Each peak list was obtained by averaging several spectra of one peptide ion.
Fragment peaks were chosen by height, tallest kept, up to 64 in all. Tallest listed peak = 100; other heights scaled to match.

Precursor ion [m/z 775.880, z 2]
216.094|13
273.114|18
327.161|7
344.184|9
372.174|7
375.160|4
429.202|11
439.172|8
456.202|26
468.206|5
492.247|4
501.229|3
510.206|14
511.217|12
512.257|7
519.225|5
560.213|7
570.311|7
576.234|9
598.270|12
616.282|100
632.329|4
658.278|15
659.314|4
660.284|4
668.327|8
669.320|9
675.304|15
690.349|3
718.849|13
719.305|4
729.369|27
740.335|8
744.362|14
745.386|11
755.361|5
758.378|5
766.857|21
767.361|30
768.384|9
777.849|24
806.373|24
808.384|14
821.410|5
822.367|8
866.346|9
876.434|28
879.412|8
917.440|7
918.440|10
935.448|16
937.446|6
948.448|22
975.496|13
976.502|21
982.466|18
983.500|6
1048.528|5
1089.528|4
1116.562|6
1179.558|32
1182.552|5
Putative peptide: NTGVGM[+15.9949]VFLPQDEK
Estimated confidence: almost certain, 99%
Mods: oxidation on M6
Theoretical neutral mass: 1549.7446 Da
Share of listed intensity explained: 56%
Protein: Ferredoxin-dependent glutamate synthase, chloroplastic (GLSF, P23225)
Position in protein: 168-181
Species: Zea mays
Residues the ladder does not order: Q11-K14
Annotation: 216.094 (b2), 273.114 (b3), 344.184 (a4), 372.174 (b4), 429.202 (b5), 501.229 (y4-H2O), 519.225 (y4), 576.234 (b6), 598.270 (y5-H2O), 616.282 (y5), 658.278 (b7-NH3), 659.314 (y12-H2O++), 668.327 (y12++), 675.304 (b7), 718.849 (y13++), 729.369 (y6), 758.378 (b8-CH4SO), 766.857 (p-H2O++), 767.361 (p-NH3++), 822.367 (b8), 876.434 (y7), 917.440 (b9-H2O), 918.440 (b9-NH3), 935.448 (b9), 975.496 (y8), 1179.558 (y10)

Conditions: organism=Zea mays. The experiment used CID for fragmentation.